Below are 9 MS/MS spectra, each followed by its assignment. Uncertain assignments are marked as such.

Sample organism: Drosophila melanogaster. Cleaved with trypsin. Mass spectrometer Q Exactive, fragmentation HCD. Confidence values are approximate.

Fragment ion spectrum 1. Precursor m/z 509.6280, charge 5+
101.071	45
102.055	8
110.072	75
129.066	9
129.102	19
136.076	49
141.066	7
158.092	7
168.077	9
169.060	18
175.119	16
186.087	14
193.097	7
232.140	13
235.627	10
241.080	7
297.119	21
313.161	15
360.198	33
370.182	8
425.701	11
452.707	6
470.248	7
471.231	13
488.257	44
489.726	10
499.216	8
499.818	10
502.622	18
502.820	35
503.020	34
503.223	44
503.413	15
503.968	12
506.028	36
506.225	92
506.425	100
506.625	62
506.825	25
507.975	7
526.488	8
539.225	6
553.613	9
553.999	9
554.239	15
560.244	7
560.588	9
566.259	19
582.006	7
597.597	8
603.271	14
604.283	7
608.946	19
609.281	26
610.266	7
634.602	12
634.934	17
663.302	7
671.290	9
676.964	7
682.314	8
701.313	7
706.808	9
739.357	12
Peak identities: no assignments
Proposed peptide: not identified

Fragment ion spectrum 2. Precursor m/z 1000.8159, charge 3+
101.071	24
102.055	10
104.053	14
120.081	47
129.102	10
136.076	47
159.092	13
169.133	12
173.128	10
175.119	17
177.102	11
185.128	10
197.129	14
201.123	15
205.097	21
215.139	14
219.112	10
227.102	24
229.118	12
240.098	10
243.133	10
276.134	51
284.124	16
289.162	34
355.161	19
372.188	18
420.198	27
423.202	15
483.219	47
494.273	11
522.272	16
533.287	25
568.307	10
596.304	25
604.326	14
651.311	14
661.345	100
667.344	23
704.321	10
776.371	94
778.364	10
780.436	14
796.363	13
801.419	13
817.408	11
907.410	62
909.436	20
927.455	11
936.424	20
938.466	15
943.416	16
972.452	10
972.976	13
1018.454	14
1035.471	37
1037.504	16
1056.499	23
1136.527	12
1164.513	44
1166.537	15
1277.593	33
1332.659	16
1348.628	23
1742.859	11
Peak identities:
175.119  y1
289.162  y3
420.198  y4
533.287  y5
604.326  y6
661.345  y7
776.371  y8
907.410  y9
1035.471  y10
1164.513  y11
1277.593  y12
1348.628  y13
205.097  b2
276.134  b3
423.202  b4
522.272  b5
651.311  b6
943.416  b8
1056.499  b9
1018.454  y10-NH3
1166.537  y22-NH3++
796.363  b7-H2O
177.102  a2
494.273  a5
185.128  internal LA
201.123  internal VE-CO
215.139  internal EI-CO
219.112  internal FA
227.102  internal PE
229.118  internal VE
243.133  internal EI
284.124  internal PEG
355.161  internal PEGA
483.219  internal PEGAQ
596.304  internal PEGAQL
101.071  immonium Q
102.055  immonium E
104.053  immonium M
120.081  immonium F
136.076  immonium Y
Proposed peptide: GFAFVEYEIPEGAQLALEQMN(deam)GALMGGR picked at isotope +1
Posterior probability: 90%
Modifications: deamidation on N21
Calculated monoisotopic mass: 2998.4205 Da
Protein's organism: Drosophila melanogaster
Order not shown by the fragments: G1-F2, Y7-E8, P10-L15

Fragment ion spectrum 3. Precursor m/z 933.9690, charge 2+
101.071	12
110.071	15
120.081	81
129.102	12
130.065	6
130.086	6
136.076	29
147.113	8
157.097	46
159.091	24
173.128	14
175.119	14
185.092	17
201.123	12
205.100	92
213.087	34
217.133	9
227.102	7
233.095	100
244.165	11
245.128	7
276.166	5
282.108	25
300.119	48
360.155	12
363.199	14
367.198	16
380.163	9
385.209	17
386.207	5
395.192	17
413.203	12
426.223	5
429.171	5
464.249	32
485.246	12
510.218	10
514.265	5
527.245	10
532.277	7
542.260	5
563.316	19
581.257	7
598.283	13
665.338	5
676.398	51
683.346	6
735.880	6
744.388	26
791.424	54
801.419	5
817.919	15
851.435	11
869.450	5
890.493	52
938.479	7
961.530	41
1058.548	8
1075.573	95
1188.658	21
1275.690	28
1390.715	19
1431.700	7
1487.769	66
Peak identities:
175.119  y1
276.166  y2
363.199  y3
464.249  y4
563.316  y5
676.398  y6
791.424  y7
890.493  y8
961.530  y9
1075.573  y10
1188.658  y11
1275.690  y12
1390.715  y13
1487.769  y14
744.388  y14++
817.919  y15++
233.095  b2
380.163  b3
1058.548  y10-NH3
735.880  y14-NH3++
205.100  a2
173.128  internal SI-CO
185.092  internal PD-CO
201.123  internal SI
213.087  internal PD
217.133  internal FP-CO
245.128  internal FP
282.108  internal PDS-H2O
300.119  internal PDS
360.155  internal FPD
413.203  internal PDSI
527.245  internal PDSIN
598.283  internal PDSINA
120.081  immonium F
Proposed peptide: TMFPDSINAVDLVTSTR
Posterior probability: 99%
Modifications: none
Calculated monoisotopic mass: 1865.9193 Da
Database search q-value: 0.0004
Protein's organism: Drosophila melanogaster
Order not shown by the fragments: T1-M2

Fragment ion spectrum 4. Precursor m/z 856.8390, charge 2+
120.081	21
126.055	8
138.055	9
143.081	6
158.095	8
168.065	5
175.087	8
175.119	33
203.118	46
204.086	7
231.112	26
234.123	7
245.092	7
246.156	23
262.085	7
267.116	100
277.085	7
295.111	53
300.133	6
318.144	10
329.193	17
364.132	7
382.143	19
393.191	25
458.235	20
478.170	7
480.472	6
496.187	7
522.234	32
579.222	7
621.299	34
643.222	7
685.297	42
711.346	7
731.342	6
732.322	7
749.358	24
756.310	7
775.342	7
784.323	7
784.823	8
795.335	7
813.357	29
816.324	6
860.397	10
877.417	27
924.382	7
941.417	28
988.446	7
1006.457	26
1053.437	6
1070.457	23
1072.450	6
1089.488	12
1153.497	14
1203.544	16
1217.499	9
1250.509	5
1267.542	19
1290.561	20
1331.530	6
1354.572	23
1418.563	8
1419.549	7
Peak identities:
175.119  y1
246.156  y2
393.191  y3
522.234  y4
685.297  y5
813.357  y6
941.417  y7
1070.457  y8
643.222  b5
329.193  y3-CH4SO
458.235  y4-CH4SO
621.299  y5-CH4SO
749.358  y6-CH4SO
877.417  y7-CH4SO
924.382  y7-NH3
1006.457  y8-CH4SO
1053.437  y8-NH3
120.081  immonium F
Proposed peptide: MFSNM(diox)EQQYEM(ox)AR
Posterior probability: 80%
Other candidates: M(diox)FSNMEQQYEM(ox)AR (prob. 10%)

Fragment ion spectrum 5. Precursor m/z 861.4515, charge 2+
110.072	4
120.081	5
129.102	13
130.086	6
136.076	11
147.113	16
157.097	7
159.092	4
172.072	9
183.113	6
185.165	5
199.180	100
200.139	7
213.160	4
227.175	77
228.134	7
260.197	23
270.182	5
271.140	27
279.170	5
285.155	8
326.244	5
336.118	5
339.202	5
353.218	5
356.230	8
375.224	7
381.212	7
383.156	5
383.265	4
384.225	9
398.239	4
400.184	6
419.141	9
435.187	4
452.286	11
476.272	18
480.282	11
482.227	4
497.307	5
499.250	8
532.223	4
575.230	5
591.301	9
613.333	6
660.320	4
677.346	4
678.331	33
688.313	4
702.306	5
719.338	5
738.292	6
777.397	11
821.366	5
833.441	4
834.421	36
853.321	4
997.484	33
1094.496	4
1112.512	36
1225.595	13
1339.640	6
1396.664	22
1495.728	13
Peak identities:
147.113  y1
260.197  y2
375.224  y3
476.272  y4
591.301  y5
678.331  y6
777.397  y7
834.421  y8
997.484  y9
499.250  y9++
1112.512  y10
1225.595  y11
1339.640  y12
1396.664  y13
1495.728  y14
227.175  b2
326.244  b3
383.265  b4
497.307  b5
129.102  y1-H2O
130.086  y1-NH3
660.320  y6-H2O
1094.496  y10-H2O
480.282  b5-NH3
199.180  a2
157.097  internal VG
172.072  internal GN
185.165  internal IV-CO
200.139  internal NL-CO
213.160  internal IV
228.134  internal NL
270.182  internal IVG
271.140  internal VGN
285.155  internal GNL
336.118  internal DYG
384.225  internal IVGN
400.184  internal GNLD
419.141  internal SN(deam)TD
435.187  internal DYGV
136.076  immonium Y
Proposed peptide: LIVGNLDYGVSN(deam)TDIK
Posterior probability: 99%
Modifications: deamidation on N12
Calculated monoisotopic mass: 1720.8883 Da
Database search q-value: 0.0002
Protein's organism: Drosophila melanogaster
Order not shown by the fragments: none

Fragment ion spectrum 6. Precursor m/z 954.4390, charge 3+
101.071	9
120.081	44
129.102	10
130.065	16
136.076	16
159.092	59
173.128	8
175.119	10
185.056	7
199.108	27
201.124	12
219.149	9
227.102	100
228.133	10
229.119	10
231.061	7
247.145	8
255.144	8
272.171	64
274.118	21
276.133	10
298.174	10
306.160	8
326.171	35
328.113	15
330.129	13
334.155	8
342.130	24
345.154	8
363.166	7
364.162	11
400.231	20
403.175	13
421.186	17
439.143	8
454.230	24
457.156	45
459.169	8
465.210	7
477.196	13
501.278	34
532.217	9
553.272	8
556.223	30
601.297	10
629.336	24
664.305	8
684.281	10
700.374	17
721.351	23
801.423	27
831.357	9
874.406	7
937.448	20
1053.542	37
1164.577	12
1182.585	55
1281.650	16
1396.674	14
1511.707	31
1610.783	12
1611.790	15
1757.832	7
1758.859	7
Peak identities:
175.119  y1
272.171  y2
400.231  y3
501.278  y4
629.336  y5
700.374  y6
801.423  y7
1053.542  y9
1182.585  y10
1281.650  y11
1396.674  y12
1511.707  y13
1610.783  y14
1757.832  y15
231.061  b2
328.113  b3
457.156  b4
556.223  b5
684.281  b6
831.357  b7
255.144  y2-NH3
937.448  y8-NH3
1164.577  y10-H2O
439.143  b4-H2O
199.108  internal PE-CO
201.124  internal EV-CO
219.149  internal FV-CO
227.102  internal PE
228.133  internal VQ
229.119  internal EV
247.145  internal FV
274.118  internal SW
276.133  internal QF
306.160  internal WF-CO
326.171  internal PEV
330.129  internal VDD
334.155  internal WF
342.130  internal DPE
345.154  internal QFS-H2O
363.166  internal QFS
403.175  internal FSW-H2O
421.186  internal FSW
454.230  internal PEVQ
459.169  internal DDVE
477.196  internal FVDD
601.297  internal PEVQF
101.071  immonium Q
120.081  immonium F
159.092  immonium W
1611.790  y14 13C
Proposed peptide: DDPEVQFSWFVDDVEVH(ox)TAQTQPR
Posterior probability: 75%

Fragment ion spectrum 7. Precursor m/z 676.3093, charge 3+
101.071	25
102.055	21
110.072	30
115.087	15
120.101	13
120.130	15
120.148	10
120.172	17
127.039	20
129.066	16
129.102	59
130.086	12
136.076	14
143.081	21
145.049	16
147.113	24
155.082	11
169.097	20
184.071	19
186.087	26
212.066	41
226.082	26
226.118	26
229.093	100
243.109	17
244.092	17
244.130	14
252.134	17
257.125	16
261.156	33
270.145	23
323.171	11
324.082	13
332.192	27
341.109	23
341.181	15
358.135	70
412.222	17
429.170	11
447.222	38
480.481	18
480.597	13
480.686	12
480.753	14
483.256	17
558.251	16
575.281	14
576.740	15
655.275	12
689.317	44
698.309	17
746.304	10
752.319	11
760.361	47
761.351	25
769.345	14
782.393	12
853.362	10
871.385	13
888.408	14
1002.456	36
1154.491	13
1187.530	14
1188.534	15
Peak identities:
147.113  y1
261.156  y2
332.192  y3
447.222  y4
575.281  y5
689.317  y6
760.361  y7
888.408  y8
1002.456  y9
1187.530  y11
229.093  b2
358.135  b3
698.309  b7
769.345  b8
129.102  y1-H2O
130.086  y1-NH3
244.130  y2-NH3
558.251  y5-NH3
871.385  y8-NH3
212.066  b2-NH3
341.109  b3-NH3
752.319  b8-NH3
115.087  internal AA-CO
129.066  internal AG
143.081  internal AA
169.097  internal PA
186.087  internal GQ
226.082  internal NE-H2O
243.109  internal QN
244.092  internal NE
252.134  internal PAT-H2O
257.125  internal AGQ
270.145  internal PAT
341.181  internal PATA
429.170  internal ANQN(deam)
483.256  internal PATAAA
101.071  immonium Q
102.055  immonium E
1188.534  y11 13C
Proposed peptide: NNEPATAAAGQNQANQN(deam)ANK
Posterior probability: 98%
Modifications: deamidation on N17
Calculated monoisotopic mass: 2025.9100 Da
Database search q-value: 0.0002
Order not shown by the fragments: P4-A7, G10-Q11

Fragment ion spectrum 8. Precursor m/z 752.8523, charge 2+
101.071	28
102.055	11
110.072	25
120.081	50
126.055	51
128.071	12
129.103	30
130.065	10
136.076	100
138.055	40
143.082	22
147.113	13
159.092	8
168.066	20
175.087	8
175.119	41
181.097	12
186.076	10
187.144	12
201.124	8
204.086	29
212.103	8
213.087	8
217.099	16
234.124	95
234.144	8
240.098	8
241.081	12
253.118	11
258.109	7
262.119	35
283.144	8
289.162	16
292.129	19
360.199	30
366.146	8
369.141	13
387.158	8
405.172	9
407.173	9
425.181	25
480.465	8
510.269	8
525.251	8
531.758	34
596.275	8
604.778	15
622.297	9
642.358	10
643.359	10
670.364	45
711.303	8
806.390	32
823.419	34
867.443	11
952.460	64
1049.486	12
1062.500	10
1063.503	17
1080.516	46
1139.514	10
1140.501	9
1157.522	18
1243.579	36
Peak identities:
175.119  y1
289.162  y2
360.199  y3
670.364  y6
823.419  y7
952.460  y8
1080.516  y9
1243.579  y10
622.297  y10++
262.119  b2
425.181  b3
806.390  y7-NH3
1062.500  y9-H2O
1063.503  y9-NH3
531.758  y9-H2O++
407.173  b3-H2O
234.124  a2
212.103  internal PN
240.098  internal QE-H2O
258.109  internal QE
292.129  internal YQ
101.071  immonium Q
102.055  immonium E
110.072  immonium H
120.081  immonium F
136.076  immonium Y
Proposed peptide: NFYQEH(ox)PNVANR
Posterior probability: 75%

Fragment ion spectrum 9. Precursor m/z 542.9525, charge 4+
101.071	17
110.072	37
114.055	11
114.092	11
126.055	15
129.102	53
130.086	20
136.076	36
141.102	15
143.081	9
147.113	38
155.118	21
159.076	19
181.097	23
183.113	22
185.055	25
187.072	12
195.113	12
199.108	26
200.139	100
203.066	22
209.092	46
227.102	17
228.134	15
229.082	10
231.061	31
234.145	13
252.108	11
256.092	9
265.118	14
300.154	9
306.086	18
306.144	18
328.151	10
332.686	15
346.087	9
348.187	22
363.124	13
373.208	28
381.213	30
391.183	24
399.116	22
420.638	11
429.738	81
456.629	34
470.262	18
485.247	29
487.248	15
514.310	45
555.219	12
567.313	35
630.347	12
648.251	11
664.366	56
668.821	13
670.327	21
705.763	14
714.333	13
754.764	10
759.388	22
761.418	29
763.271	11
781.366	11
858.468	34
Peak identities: no assignments
Proposed peptide: not identified